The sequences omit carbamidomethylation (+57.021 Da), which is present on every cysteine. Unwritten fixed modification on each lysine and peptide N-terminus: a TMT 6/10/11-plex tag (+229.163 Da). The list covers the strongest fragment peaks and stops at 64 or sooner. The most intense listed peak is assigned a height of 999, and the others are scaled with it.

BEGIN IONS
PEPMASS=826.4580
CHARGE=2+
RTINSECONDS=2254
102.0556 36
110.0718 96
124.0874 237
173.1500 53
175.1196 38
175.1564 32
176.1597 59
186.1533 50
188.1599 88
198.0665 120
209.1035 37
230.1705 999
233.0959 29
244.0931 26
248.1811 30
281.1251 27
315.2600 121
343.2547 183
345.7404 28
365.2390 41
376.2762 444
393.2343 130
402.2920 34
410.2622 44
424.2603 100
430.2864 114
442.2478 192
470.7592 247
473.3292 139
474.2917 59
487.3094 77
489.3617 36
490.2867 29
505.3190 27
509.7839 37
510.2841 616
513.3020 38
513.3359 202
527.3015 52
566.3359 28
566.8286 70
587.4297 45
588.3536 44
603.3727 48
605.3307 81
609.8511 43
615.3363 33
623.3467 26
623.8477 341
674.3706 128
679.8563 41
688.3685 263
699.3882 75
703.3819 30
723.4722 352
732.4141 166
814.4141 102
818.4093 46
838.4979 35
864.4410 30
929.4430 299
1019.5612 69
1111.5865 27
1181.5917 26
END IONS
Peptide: LSGPDDDPLHK
P(correct): 0.99
Elemental formula: C67[13C]8H120N16[15N]2O23
Calculated mass: 1650.8983 Da
Precursor error: +1.9 ppm
Intensity explained: 42%
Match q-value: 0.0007
Source protein: Dipeptidyl peptidase 9 (Dpp9, Q8BVG4)
Measured neutral mass: 1650.901 Da
What each peak is: y_1 at 376.2762; y_2 at 513.3359; y_4 at 723.4722; y_5 at 838.4979; b_1 at 343.2547; b_2 at 430.2864; b_3 at 487.3094; b_5 at 699.3882; b_6 at 814.4141; b_7 at 929.4430; a_1 at 315.2600; a_2 at 402.2920; immonium H at 110.0718; tag ion at 230.1705

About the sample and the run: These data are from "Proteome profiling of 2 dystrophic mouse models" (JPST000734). Sample from Mus musculus. Conditions of this sample: strain: C57BL/6 background; material: tibialis anterior muscle; health: mixed: healthy and Duchenne muscular dystrophy models; time: 16 weeks of age; multiplexed genotypes: wild type, mdx, mdx52 (3 mice each); fraction: IEF fraction 43. The proteins were cleaved with trypsin. Acquisition: HCD on Q Exactive.